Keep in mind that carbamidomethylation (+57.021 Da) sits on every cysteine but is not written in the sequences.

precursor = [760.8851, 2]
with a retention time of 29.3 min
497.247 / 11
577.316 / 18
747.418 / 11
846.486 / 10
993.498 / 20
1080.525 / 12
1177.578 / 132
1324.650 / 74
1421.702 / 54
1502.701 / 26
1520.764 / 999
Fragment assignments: y9++ = 497.247 | y9+ = 993.498 | y10+ = 1080.525 | y11+ = 1177.578 | y12+ = 1324.650 | y13+ = 1421.702 | prec+ = 1520.764
Proposed peptide: VPFPSPTTYDAAVR
How sure: high
Modifications: none
Mass error: -7.5 ppm
Cleavages seen: 5 of 13
From protein: NADPH--cytochrome P450 reductase (cprA, A0A9W4XST6)
Protein positions: 357-370
Protein's organism: Periconia digitata
Precursor neutral mass: 1519.756 Da
Stretches of unproven order: P6-R14

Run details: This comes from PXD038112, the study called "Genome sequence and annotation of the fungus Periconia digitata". This sample is of Periconia digitata origin. Experimental condition: strain: Y3 (CNCM I-4278); material: mycelium. The proteins were cleaved with trypsin. Acquisition instrument: timsTOF Pro.